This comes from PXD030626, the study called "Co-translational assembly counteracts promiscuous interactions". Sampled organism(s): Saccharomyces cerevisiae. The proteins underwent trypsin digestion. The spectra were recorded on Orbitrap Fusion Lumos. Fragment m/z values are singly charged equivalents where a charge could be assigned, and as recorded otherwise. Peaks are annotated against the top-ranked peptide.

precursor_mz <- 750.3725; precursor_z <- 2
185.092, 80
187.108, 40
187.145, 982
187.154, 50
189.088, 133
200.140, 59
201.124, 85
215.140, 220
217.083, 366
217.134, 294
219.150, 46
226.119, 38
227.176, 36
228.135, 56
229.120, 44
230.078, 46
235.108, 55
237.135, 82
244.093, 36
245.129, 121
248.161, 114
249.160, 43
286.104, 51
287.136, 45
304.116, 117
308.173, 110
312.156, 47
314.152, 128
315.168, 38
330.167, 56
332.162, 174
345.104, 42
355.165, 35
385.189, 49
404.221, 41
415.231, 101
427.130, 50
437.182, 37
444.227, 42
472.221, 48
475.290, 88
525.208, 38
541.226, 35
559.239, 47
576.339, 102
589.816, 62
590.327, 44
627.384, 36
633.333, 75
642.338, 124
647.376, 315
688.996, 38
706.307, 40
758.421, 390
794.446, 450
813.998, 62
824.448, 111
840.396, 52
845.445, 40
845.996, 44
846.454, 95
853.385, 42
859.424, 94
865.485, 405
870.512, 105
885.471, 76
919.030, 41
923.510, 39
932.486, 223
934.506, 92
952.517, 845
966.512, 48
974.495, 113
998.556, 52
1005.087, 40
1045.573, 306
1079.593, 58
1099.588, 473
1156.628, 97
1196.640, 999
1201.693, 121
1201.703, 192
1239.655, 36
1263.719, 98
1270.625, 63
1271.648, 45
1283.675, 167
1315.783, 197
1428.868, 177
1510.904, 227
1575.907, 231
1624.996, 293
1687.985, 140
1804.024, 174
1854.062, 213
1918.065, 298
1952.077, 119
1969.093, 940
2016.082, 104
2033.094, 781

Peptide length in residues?
Length: 14 residues.

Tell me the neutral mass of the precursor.
Applying (m/z − 1.00728) × 2 yields 1498.730 Da.

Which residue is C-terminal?
That is lysine (K).

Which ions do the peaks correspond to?
248.161 y2 +TK
475.290 y4 +NI
576.339 y5 +T
647.376 y6 +A
794.446 y7 +F
865.485 y8 +A
952.517 y9 +S
1099.588 y10 +F
1196.640 y11 +P
1283.675 y12 +S
642.338 y12^2+
217.083 b2 +SE
304.116 b3 +S
706.307 b7
853.385 b8 +F
934.506 y9-H2O
589.816 y11-H2O^2+
633.333 y12-H2O^2+
286.104 b3-H2O
189.088 a2
287.136 int. ATN
314.152 int. SPF-H2O
332.162 int. SPF

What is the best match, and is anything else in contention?
SESPFSAFATNITK (0.99)

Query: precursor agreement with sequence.
Error 0.0 ppm vs. calculated m/z 750.3725.

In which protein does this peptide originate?
Nucleoporin NUP159 (NUP159, P40477), residues 852 to 865.